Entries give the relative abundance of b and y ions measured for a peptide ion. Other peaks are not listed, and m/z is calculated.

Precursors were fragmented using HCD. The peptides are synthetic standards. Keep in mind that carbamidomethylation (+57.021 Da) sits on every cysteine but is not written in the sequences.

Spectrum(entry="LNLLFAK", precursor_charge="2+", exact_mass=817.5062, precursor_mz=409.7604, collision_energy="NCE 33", masses=[147.113, 218.150, 228.134, 296.197, 341.218, 365.218, 478.302, 591.386, 705.429], heights=[74, 71, 81, 32, 44, 100, 47, 58, 67], ann=["y1", "y2", "b2", "y5++", "b3", "y3", "y4", "y5", "y6"])

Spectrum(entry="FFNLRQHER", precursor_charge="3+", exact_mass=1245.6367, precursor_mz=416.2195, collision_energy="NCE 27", masses=[175.119, 295.144, 363.194, 419.736, 441.220, 476.757, 550.291, 569.279], heights=[7, 3, 2, 8, 2, 89, 100, 2], ann=["y1", "b2", "y5++", "y6++", "y3", "y7++", "y8++", "y4"])

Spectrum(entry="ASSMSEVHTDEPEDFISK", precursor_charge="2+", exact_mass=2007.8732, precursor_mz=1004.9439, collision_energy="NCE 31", masses=[147.113, 234.145, 246.108, 347.229, 494.297, 593.224, 609.324, 659.302, 692.292, 758.299, 773.357, 816.873, 829.351, 835.420, 882.393, 925.909, 930.399, 964.462, 1045.426, 1079.489, 1174.468, 1180.537, 1317.596, 1416.664, 1515.590, 1662.659], heights=[16, 100, 5, 19, 32, 14, 15, 8, 7, 9, 8, 7, 31, 59, 6, 9, 9, 18, 17, 18, 46, 46, 65, 7, 30, 23], ann=["y1", "y2", "b3", "y3", "y4", "b6", "y5", "y11++", "b7", "b14++", "y13++", "y14++", "b8", "y7", "y15++", "y16++", "b9", "y8", "b10", "y9", "b11", "y10", "y11", "y12", "b14", "b15"])

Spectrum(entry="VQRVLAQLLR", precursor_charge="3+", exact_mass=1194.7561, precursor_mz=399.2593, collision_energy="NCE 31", masses=[175.119, 192.621, 228.134, 242.156, 288.203, 298.698, 384.235, 401.287, 483.304, 484.822, 529.346, 548.851, 596.388, 600.383, 667.425, 812.535], heights=[30, 10, 8, 8, 25, 5, 24, 48, 24, 24, 43, 100, 20, 40, 26, 6], ann=["y1", "b3++", "b2", "b4++", "y2", "b5++", "b3", "y3", "b4", "y8++", "y4", "y9++", "b5", "y5", "b6", "y7"])